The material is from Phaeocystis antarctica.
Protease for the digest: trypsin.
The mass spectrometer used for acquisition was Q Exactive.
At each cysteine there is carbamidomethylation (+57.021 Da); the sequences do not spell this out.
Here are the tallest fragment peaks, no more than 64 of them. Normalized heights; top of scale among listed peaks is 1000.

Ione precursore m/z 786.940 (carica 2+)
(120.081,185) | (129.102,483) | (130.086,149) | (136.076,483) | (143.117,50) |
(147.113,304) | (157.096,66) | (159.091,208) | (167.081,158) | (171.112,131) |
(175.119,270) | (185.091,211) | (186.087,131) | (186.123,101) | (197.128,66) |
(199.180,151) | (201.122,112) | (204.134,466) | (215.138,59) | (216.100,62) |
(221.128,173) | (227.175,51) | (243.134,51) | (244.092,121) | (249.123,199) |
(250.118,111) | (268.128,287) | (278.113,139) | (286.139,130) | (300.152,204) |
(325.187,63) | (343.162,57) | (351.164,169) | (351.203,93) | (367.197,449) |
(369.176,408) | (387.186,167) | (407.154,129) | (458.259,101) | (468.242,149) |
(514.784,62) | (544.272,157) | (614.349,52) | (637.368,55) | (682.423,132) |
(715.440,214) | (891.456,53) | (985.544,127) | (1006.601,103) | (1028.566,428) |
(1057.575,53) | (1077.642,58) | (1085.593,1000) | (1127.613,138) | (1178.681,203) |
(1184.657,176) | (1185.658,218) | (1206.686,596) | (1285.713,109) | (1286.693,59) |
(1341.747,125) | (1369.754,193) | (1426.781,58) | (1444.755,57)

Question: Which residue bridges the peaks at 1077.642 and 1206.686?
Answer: The spacing comes out at 129.044. That corresponds to glutamate (E), residue mass 129.043.

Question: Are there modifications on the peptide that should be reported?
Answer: No, none to report.

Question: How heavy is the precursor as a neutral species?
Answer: 1571.865 Da [(m/z − 1.00728) × 2].

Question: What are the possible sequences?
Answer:
1. LGEILRPLNAEYGK (confidence 99%)

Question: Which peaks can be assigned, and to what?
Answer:
b11: 1206.686
imm. Y: 136.076
y1-H2O: 129.102
y2: 204.134
y3: 367.197
y1: 147.113
b3: 300.152
a11: 1178.681
b12: 1369.754
y1-NH3: 130.086
b6: 682.423
b2: 171.112
a12: 1341.747
b9: 1006.601
y2-H2O: 186.123
PLN internal: 325.187
b13: 1426.781
b10: 1077.642
y11²⁺: 637.368
y8: 891.456
a2: 143.117